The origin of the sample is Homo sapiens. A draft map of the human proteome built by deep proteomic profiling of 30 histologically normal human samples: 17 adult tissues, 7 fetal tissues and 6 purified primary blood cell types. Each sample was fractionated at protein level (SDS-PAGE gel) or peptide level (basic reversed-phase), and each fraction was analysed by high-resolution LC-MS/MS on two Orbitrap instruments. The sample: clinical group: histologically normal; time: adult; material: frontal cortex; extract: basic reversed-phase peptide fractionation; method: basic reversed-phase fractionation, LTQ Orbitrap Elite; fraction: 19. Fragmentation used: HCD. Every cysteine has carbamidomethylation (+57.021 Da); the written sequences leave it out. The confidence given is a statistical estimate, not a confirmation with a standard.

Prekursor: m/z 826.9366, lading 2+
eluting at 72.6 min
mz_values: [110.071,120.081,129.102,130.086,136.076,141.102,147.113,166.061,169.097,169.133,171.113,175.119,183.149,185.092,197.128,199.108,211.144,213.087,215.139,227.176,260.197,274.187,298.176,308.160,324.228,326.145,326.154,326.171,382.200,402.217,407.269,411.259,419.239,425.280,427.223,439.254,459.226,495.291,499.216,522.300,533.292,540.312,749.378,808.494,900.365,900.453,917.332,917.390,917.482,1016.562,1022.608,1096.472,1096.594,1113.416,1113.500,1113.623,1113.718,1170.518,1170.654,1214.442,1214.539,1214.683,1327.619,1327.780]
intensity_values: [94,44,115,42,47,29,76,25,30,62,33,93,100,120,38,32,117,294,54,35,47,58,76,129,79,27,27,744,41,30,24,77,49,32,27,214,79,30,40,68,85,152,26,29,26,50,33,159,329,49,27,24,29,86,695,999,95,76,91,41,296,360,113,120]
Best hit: DPLLTPVPASENPFR
Conf.: confident
Formula: C75H117N19O23; Calculated mass: 1651.8570 Da; Error: +1.0 ppm; Protein: Guanine nucleotide-binding protein G(I)/G(S)/G(O) subunit gamma-2 (GNG2, P59768); Position in protein: 48-62; Observed mass: 1651.859 Da; Order not shown by the fragments: D1-P2, T5-V7, P8-N12, P13-F14
Fragment matches:
120.081: immonium F
175.119: y1
185.092: a2
213.087: b2
298.176: a3
308.160: b3-H2O
324.228: PLL internal
326.171: b3
402.217: y3-NH3
411.259: a4
419.239: y3
439.254: b4
459.226: y8²⁺
499.216: PASEN internal